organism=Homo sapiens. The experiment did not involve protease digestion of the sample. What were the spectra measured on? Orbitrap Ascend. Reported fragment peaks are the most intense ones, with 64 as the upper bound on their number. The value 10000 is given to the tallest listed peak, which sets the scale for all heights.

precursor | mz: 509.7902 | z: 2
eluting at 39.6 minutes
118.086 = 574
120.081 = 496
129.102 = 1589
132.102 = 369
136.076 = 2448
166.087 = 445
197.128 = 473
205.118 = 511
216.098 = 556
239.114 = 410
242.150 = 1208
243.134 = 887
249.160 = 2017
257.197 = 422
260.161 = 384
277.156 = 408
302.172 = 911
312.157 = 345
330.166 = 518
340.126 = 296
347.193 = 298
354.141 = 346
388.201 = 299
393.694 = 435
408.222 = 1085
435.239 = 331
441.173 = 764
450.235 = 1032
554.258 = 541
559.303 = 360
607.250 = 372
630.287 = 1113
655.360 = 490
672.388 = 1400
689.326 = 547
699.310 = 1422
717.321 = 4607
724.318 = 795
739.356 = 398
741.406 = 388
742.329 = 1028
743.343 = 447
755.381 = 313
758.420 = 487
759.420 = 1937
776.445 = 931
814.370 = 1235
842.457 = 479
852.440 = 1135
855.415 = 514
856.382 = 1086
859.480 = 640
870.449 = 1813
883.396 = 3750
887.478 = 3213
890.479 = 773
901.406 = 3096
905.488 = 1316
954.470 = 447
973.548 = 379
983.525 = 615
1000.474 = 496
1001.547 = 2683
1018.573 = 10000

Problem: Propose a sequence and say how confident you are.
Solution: KKMGNLSQL, probability 0.99

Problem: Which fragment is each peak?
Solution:
| m/z | ion |
|---|---|
| 132.102 | y(1) |
| 242.150 | y(2)-H2O |
| 243.134 | y(2)-NH3 |
| 257.197 | b(2) |
| 260.161 | y(2) |
| 330.166 | y(3)-NH3 |
| 347.193 | y(3) |
| 435.239 | b(8)-H2O 2+ |
| 559.303 | b(5) |
| 655.360 | b(6)-NH3 |
| 672.388 | b(6) |
| 741.406 | b(7)-H2O |
| 759.420 | b(7) |
| 859.480 | a(8) |
| 870.449 | b(8)-NH3 |
| 887.478 | b(8) |
| 890.479 | y(8) |
| 1018.573 | p |
Another precursor seems to contribute: YLTHDSPSV (2+), giving y(1) 118.086, y(2) 205.118, b(2) 277.156, y(3) 302.172, b(5) 630.287, b(6) 717.321, b(7) 814.370, b(8) 901.406